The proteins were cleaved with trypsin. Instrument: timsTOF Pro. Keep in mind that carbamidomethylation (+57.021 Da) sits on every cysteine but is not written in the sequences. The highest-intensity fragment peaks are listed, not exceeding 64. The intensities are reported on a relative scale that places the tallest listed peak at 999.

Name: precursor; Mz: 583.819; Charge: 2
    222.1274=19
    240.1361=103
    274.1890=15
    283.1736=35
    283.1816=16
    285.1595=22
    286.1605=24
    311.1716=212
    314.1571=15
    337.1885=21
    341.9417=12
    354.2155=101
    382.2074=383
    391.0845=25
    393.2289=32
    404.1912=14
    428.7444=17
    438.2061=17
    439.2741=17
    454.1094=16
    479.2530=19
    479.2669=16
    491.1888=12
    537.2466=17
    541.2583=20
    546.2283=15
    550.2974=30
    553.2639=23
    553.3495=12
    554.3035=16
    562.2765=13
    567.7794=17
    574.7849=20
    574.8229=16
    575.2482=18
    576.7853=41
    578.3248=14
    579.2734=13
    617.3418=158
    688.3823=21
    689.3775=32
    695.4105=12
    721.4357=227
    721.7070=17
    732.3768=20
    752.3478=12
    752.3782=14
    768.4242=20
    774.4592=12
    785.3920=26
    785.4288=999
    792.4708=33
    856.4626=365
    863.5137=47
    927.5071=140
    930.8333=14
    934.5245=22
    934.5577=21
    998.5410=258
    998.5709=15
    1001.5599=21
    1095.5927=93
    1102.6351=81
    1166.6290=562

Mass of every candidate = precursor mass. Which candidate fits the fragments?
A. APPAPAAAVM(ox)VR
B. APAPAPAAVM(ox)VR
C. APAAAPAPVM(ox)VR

Choice C (APAAAPAPVM(ox)VR). Match counts for b and y ions: 4 for A, 6 for B and 14 for C.

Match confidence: 99%
Ions assigned: y2 +VR = 274.1890; y5 +PVM(ox) = 617.3418; y6 +A = 688.3823; y7 +P = 785.4288; y8 +A = 856.4626; y8²⁺ = 428.7444; y9 +A = 927.5071; y10 +A = 998.5410; y11 +P = 1095.5927; b3 +APA = 240.1361; b4 +A = 311.1716; b5 +A = 382.2074; b6 +P = 479.2669; b7 +A = 550.2974; y3-NH3 = 404.1912; y7-CH4SO = 721.4357; y8-CH4SO = 792.4708; y9-CH4SO = 863.5137; b3-H2O = 222.1274; a4 = 283.1736; a5 = 354.2155; prec-H2O²⁺ = 574.8229; prec = 1166.6290; internal APAP = 337.1885